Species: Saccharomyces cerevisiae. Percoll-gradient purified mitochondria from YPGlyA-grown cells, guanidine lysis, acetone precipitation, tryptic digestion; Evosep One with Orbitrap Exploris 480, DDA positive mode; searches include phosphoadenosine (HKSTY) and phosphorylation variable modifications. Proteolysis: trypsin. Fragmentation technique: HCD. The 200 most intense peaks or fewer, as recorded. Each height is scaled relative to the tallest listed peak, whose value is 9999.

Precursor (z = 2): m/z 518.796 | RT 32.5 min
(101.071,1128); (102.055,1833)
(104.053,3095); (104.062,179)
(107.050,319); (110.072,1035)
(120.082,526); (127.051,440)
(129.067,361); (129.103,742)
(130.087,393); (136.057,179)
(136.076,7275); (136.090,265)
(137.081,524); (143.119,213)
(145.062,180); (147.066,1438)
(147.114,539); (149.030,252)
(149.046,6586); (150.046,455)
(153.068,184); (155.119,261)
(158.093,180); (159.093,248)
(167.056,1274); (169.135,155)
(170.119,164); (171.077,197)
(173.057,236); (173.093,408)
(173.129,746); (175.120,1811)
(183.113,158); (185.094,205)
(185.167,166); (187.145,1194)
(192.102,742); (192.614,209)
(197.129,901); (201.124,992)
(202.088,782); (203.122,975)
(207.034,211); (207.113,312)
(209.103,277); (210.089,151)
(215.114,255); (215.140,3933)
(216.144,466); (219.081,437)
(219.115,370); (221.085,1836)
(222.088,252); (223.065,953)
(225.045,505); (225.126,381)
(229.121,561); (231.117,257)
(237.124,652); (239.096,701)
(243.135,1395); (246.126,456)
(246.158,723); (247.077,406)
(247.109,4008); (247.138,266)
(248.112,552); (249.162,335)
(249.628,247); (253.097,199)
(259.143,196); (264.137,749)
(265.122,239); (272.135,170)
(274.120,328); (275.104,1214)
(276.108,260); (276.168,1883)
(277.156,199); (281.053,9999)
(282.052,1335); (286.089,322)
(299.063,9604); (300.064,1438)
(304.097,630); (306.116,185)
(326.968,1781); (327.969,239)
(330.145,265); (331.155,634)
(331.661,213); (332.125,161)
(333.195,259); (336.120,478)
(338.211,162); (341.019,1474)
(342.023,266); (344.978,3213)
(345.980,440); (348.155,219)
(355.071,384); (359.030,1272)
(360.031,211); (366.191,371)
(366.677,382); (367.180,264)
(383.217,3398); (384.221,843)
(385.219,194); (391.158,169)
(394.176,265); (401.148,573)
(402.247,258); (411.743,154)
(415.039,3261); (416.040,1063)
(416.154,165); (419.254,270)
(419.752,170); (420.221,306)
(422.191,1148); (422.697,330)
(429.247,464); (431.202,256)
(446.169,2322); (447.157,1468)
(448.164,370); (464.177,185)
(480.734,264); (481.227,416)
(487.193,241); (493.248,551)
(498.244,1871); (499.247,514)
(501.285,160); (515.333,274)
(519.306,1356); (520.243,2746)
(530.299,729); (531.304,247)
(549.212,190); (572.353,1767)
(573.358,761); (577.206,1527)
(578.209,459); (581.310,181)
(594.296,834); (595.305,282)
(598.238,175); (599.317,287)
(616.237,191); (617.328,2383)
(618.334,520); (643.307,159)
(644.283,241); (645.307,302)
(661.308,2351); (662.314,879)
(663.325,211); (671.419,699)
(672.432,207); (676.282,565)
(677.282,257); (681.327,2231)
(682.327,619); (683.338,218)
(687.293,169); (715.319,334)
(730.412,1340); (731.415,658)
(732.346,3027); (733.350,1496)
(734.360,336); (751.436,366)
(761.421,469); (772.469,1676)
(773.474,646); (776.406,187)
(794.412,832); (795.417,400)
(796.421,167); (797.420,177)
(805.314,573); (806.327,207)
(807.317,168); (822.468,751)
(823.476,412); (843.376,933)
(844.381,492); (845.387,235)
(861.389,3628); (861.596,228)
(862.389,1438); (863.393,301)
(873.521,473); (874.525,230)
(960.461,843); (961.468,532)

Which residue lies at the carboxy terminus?
R, arginine.

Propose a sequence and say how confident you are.
  YTTVGLINR [firm]

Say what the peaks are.
  136.076 immonium Y
  247.109 b2-18
  617.328 b6-18
  175.120 y1
  572.353 y5
  772.469 y7
  730.412 b7-18
  573.358 y5+i
  671.419 y6
  731.415 b7-18+i
  237.124 a2
  773.474 y7+i
  248.112 b2-18+i
  137.081 immonium Y+i
  618.334 b6-18+i
  873.521 y8
  515.333 y4
  402.247 y3
  265.122 b2
  874.525 y8+i
  348.155 b3-18
  385.219 y3-17
  158.093 y1-17
  272.135 y2-17
Likely interfering peptide: QYGDMVEAYDHAR (3+), giving y2 246.158, y3 383.217, b4 464.177, y4 498.244, y5 661.308, y6 732.346, y7 861.389, y8 960.461